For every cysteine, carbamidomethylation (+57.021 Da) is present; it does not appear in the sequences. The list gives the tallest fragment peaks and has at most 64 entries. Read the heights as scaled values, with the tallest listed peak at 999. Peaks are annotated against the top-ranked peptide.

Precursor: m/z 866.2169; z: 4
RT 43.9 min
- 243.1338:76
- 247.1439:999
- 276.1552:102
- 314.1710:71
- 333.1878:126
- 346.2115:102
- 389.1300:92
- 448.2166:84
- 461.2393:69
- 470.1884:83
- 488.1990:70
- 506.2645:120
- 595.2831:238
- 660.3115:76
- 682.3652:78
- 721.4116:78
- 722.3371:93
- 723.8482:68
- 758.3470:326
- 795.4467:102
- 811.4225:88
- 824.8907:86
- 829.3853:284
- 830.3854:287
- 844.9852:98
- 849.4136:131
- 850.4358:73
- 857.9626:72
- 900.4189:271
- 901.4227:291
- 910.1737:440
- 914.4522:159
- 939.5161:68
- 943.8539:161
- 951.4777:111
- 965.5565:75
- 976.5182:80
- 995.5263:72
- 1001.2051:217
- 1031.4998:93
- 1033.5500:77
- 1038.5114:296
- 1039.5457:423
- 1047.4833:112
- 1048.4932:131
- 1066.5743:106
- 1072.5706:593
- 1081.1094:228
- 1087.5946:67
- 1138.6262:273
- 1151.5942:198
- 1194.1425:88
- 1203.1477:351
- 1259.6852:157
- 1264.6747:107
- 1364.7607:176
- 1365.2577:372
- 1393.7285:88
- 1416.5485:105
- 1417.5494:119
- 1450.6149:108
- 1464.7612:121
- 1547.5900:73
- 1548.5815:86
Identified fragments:
ion	m/z
y2	276.1552
y4	506.2645
y6	722.3371
y7	850.4358
y8	951.4777
y9	1038.5114
y10	1151.5942
y11	1264.6747
y12	1393.7285
y13	1464.7612
y20++	1081.1094
y21++	1138.6262
y22++	1203.1477
y23++	1259.6852
y25++	1364.7607
y25+++	910.1737
y26+++	943.8539
y28+++	1001.2051
y29+++	1039.5457
y30+++	1072.5706
b2	247.1439
b3	346.2115
b4	461.2393
y22-H2O++	1194.1425
int(IE)	243.1338
int(VVD)	314.1710
int(DGDT)	389.1300
y25++ 13C	1365.2577
Putative peptide: FVVDGDTPLIEN(deam)GKVVSIIAELLSTKTDMVEK
Reliability: 99%
Modified residues: deamidation on N12
Calculated monoisotopic mass: 3460.8263 Da
Error: +3.5 ppm
Cleavages seen: 19 of 31
Order not shown by the fragments: F1-V2, G5-D6, P8-L9, G13-I19, T27-D28, M29-V30, E31-K32

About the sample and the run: Species: Homo sapiens. Conditions of this sample: strain: HEK293T; material: cells; treatment: control immunoprecipitation. The protease used was trypsin. Fragmentation was done with HCD.